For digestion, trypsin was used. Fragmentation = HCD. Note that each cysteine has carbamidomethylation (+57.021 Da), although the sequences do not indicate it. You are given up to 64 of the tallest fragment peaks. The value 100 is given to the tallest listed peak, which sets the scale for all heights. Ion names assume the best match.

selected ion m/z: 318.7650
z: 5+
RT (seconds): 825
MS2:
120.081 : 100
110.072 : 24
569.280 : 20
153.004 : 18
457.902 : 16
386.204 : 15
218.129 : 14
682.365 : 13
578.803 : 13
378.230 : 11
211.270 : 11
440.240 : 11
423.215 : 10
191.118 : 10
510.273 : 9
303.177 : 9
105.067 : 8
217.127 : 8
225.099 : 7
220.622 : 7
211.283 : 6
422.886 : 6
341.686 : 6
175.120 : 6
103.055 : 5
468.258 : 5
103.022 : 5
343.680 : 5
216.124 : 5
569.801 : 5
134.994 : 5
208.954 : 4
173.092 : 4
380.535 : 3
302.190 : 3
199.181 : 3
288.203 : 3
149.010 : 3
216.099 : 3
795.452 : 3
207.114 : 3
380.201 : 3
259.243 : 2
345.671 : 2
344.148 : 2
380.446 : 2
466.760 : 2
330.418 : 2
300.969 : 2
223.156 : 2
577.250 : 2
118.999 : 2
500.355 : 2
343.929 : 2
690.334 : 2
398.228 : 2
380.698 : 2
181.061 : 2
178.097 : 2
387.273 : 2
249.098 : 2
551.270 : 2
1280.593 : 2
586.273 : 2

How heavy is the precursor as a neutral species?
Taking the proton mass 1.00728 off the m/z and then multiplying by 5 gives 1588.789 Da.

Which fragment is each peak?
175.12: y1 +R; 303.18: y2 +Q; 440.24: y3 +H; 220.62: y3++; 569.28: y4 +E; 682.37: y5 +I; 341.69: y5++; 795.45: y6 +L; 398.23: y6++; 466.76: y7++ +H; 510.27: y8++ +S; 578.80: y9++ +H; 386.20: y9+++; 457.90: y11+++ +SQ; 423.22: y3-NH3; 551.27: y4-H2O; 569.80: y9-H2O++; 191.12: a2; 216.10: internal SQ; 225.10: internal HS; 110.07: imm H; 120.08: imm F

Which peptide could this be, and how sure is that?
AFSQHSHLIEHQR (99%)